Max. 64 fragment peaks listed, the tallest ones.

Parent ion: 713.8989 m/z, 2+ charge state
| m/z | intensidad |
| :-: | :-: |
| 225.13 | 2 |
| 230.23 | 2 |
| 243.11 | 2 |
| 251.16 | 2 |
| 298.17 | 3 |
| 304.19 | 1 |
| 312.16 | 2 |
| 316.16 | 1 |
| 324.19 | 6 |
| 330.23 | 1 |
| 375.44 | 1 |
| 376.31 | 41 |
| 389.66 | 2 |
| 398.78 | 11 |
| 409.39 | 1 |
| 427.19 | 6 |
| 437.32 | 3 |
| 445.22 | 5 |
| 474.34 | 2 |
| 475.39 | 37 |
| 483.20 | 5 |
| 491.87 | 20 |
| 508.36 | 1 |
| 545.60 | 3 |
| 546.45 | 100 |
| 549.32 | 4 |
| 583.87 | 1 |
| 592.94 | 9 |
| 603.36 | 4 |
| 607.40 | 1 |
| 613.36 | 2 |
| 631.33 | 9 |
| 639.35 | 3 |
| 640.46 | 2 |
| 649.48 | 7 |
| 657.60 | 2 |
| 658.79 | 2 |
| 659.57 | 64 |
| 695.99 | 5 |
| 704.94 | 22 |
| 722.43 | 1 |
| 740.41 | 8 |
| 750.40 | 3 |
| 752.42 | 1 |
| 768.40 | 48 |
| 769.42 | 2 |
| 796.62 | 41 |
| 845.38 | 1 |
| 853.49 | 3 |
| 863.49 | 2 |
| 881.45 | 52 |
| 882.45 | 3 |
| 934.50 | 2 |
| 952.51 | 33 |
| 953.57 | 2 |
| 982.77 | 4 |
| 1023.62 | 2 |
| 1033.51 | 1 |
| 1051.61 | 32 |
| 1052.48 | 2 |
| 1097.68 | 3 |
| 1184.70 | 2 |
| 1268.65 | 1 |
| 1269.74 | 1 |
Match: [Acetyl]-SLSDWHLAVK[TMT6plex]
Assignment confidence: 99%
PTMs: acetylation on the N-terminus and a TMT 6/10/11-plex tag on K10; Molecular formula: C63[13C]4H104N15[15N]O18; Calculated monoisotopic mass: 1425.7819 Da; Error: +0.9 ppm; Cleavages seen: 9 of 9; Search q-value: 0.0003; From protein: Ubiquitin-like protein 7 (UBL7, Q96S82); Taxon: Homo sapiens; Observed mass: 1425.783 Da
Peak labels:
376.31 → y1 +K[TMT6plex]
475.39 → y2 +V
546.45 → y3 +A
659.57 → y4 +L
796.62 → y5 +H
398.78 → y5(2+)
982.77 → y6 +W
491.87 → y6(2+)
1097.68 → y7 +D
549.32 → y7(2+)
592.94 → y8(2+) +S
649.48 → y9(2+) +L
445.22 → b4
631.33 → b5 +W
768.40 → b6 +H
881.45 → b7 +L
952.51 → b8 +A
1051.61 → b9 +V
427.19 → b4-18
750.40 → b6-18
863.49 → b7-18
603.36 → a5
740.41 → a6
853.49 → a7
1023.62 → a9
704.94 → p-18(2+)
769.42 → b6 isotope
882.45 → b7 isotope
953.57 → b8 isotope
1052.48 → b9 isotope

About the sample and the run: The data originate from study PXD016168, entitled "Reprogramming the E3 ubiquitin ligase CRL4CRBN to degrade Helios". Taxonomy: Homo sapiens. The sample: run type: fraction series; strain: Jurkat; material: cells; health: T-cell acute lymphoblastic leukemia cell line; time: 4 hours; tmt channels: vehicle (DMSO) x3, ALV1 1 µM, ALV2 1 µM; fraction: 13. enzyme=trypsin. Acquired on Orbitrap Fusion Lumos with CID. Fragment masses are of low resolution, good to about 0.5 m/z.